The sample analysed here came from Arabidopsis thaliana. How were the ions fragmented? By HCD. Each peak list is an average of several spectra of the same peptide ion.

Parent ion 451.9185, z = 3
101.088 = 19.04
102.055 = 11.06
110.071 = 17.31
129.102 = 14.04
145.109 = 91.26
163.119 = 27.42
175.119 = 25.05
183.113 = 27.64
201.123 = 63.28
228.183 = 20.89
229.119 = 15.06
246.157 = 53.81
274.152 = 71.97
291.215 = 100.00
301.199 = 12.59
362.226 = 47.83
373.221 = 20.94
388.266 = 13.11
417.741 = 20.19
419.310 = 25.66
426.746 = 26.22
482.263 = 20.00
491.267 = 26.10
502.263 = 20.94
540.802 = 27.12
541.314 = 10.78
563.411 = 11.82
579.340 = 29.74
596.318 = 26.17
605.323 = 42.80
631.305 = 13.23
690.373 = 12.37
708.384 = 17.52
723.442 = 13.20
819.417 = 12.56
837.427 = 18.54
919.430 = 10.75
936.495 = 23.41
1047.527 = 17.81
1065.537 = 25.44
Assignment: (itraq4)-EVEEC(cam)K(itraq4)K(itraq4) (0.99)
Modifications: an iTRAQ 4-plex tag on the N-terminus, carbamidomethylation on C5, an iTRAQ 4-plex tag on K6 and an iTRAQ 4-plex tag on K7
Calculated mass: 1352.7335 Da
Residues whose order the peaks leave open: none
Fragment matches: 291.215 y1, 145.109 whole tag, 274.152 b1, 201.123 int. VE-CO, 246.157 a1, 362.226 y3++, 540.802 y6++, 426.746 y4++, 491.267 y5++, 373.221 b2, 502.263 b3, 417.741 y4-H2O++, 482.263 y5-H2O++, 229.119 int. VE, 631.305 b4, 723.442 y3, 563.411 y2, 102.055 imm(E)